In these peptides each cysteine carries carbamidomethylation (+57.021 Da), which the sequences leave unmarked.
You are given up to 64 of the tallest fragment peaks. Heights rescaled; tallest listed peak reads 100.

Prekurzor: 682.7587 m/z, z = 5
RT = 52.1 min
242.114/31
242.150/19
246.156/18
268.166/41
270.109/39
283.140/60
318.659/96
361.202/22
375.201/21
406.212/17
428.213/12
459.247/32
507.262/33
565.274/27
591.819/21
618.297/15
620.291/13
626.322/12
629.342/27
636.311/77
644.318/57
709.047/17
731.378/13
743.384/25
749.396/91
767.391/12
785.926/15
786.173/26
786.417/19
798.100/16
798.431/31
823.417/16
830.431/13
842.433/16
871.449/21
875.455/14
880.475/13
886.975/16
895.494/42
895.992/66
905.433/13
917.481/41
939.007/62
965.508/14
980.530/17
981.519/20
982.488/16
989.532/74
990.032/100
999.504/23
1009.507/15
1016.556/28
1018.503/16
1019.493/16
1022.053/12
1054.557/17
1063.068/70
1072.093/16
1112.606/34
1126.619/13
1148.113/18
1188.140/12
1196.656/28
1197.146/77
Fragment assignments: 406.212 is y4, 507.262 is y5 +T, 644.318 is y6 +H, 743.384 is y7 +V, 871.449 is y8 +Q, 999.504 is y9 +Q, 895.494 is y16^2, 939.007 is y17^2 +S, 989.532 is y18^2 +T, 1063.068 is y19^2 +F, 709.047 is y19^3, 1112.606 is y20^2 +V, 1148.113 is y21^2 +A, 1196.656 is y22^2 +P, 798.100 is y22^3, 981.519 is y28^3, 270.109 is b3 +[+26.0157]-DGA, 1018.503 is b11, 767.391 is b16^2, 982.488 is y9-NH3, 886.975 is y16-NH3^2, 980.530 is y18-H2O^2, 1054.557 is y19-NH3^2, 1188.140 is y22-NH3^2, 1197.146 is b24-H2O^2, 242.114 is a3, 268.166 is int. PAV, 428.213 is int. PTGAT, 565.274 is int. PTGATH, 798.431 is y22^3 M+1, 895.992 is y16^2 M+1, 990.032 is y18^2 M+1
Interpretation: [+26.0157]-DGAPTGATHAIPAVFTSPIRPDIVQQVHTGMAK (confidence 35%); or something unlisted (confidence 65%)

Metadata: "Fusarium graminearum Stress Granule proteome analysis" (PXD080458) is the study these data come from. The sample analysed here came from Fusarium graminearum. The study characterises heat shock-induced stress granule-like structures in the wheat pathogen Fusarium graminearum, using purification followed by RNA-seq and proteomics. Proteins in the stress granule-enriched fraction were compared with whole-cell lysate under heat shock to find putative stress granule components, such as the mRNA export factor FgYra1. Sample conditions: extract: stress granule-enriched fraction. Protein cleavage by trypsin. Spectra from Q Exactive.